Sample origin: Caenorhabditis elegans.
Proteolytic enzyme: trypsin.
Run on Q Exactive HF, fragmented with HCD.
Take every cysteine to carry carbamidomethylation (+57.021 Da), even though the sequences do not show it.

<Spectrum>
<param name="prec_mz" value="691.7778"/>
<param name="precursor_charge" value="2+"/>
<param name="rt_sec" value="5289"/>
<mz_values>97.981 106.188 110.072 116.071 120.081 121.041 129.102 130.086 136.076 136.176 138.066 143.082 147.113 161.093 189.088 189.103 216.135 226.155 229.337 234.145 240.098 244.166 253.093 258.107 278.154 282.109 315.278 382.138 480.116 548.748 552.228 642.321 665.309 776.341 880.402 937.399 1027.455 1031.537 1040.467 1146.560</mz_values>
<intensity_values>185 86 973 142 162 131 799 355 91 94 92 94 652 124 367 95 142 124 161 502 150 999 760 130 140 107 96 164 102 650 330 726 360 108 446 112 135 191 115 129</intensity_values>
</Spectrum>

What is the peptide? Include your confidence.
STS(ph)FSQLNCMK
Probability: 0.98

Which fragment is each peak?
147.113: y1+; 278.154: y2+; 552.228: y4+; 665.309: y5+; 880.402: y7+; 189.088: b2+; 129.102: y1-H2O+; 130.086: y1-NH3+; 776.341: y6-NH3+; 548.748: y9-H3PO4++; 258.107: b3-H3PO4+; 161.093: a2+; 120.081: imm. F

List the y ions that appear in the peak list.
y1, y2, y4, y5 and y7.

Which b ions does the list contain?
b2.

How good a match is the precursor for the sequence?
Theoretical m/z 691.7776; mass error +0.2 ppm.

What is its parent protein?
Transcriptional repressor NF-X1 homolog (nfx-1, Q18034), residues 809 to 819.